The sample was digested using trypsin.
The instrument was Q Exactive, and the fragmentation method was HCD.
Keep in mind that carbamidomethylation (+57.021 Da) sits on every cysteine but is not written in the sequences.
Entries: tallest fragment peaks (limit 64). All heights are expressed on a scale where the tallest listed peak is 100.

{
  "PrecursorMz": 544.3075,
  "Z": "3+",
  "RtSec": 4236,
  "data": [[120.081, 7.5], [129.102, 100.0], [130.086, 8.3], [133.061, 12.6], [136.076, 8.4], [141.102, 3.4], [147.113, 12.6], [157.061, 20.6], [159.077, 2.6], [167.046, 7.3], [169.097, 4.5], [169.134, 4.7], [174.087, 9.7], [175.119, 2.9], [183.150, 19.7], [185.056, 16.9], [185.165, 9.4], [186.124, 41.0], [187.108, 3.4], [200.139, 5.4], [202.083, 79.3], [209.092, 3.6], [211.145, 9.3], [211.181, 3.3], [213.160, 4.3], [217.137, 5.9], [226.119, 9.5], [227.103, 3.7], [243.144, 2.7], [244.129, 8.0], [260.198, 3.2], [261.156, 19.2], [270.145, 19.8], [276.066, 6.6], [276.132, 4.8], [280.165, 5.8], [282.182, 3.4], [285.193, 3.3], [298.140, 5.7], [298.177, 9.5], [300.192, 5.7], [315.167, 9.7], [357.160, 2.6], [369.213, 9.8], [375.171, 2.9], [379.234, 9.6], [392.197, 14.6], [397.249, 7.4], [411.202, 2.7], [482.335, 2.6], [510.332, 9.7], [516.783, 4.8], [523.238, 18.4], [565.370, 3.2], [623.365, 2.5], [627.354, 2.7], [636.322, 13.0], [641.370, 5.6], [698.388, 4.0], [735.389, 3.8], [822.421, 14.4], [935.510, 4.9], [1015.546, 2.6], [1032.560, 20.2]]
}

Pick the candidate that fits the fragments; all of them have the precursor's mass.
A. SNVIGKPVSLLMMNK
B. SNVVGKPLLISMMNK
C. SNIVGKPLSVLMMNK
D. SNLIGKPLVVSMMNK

Candidate C: SNIVGKPLSVLMMNK. Series b and y, matched ions: 9 for A, 5 for B, 12 for C and 6 for D.

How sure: very strong, 99%
Fragment matches:
129.10,y1-H2O+
130.09,y1-NH3+
147.11,y1+
174.09,a2+
185.06,b2-NH3+
202.08,b2+
243.14,y2-H2O+
244.13,y2-NH3+
261.16,y2+
280.17,internal PLS-H2O
282.18,internal LSV-H2O
285.19,internal VGK
298.14,b3-NH3+
298.18,internal PLS
300.19,internal LSV
315.17,b3+
375.17,y3-NH3+
392.20,y3+
397.25,internal PLSV
510.33,internal PLSVL
516.78,y9++
523.24,y4+
636.32,y5+
641.37,internal PLSVLM
735.39,y6+
822.42,y7+
935.51,y8+
1032.56,y9+